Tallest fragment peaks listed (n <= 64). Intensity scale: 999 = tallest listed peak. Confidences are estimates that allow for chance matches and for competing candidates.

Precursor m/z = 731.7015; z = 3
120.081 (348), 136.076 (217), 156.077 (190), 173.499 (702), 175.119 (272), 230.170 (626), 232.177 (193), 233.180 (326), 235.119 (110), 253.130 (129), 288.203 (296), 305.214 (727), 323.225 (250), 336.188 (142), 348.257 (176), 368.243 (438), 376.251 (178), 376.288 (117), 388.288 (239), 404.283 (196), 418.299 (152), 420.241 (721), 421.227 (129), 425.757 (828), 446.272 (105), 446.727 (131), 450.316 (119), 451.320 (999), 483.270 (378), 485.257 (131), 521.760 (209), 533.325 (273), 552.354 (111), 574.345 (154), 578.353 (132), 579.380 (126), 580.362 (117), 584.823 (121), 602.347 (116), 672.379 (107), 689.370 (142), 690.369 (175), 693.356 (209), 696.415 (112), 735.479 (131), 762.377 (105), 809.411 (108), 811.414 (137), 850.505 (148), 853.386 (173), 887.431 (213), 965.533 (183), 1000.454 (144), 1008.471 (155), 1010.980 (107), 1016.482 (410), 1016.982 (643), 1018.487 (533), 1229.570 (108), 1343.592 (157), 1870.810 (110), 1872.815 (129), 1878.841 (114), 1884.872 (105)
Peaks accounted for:
- 120.081: F immonium
- 305.214: intact tag
- 368.243: y3++
- 420.241: b1
- 425.757: y4++
- 451.320: y1
- 483.270: y5++
- 533.325: b2
- 579.380: y2
- 693.356: b3
- 735.479: y3
- 850.505: y4
- 853.386: b4
- 887.431: y11++
- 965.533: y5
- 1000.454: b5
- 1343.592: b8
Proposed sequence: (tmtpro)-DLC(cam)C(cam)FLDDDRQK(tmtpro)
Chance of being right: 99%
Also possible: none found
Modified residues: a TMTpro tag on the N-terminus, carbamidomethylation on C3, carbamidomethylation on C4 and a TMTpro tag on K12
Theoretical neutral mass: 2192.0851 Da
Precursor mass error: -1.1 ppm
Matched intensity: 40%
Backbone bonds with an ion: 10 of 11
Protein match: Coiled-coil domain containing 85A (Ccdc85a, A0ABK0LS67)
Residues: 102-113
Organism: Rattus norvegicus
Measured neutral mass: 2192.083 Da
Residues the ladder does not order: L6-D7

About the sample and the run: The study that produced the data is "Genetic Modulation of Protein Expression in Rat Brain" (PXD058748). The sample was prepared from Rattus norvegicus. Sample conditions: material: whole brain. Peptides were generated by digestion with trypsin. Setup: Orbitrap Fusion, HCD.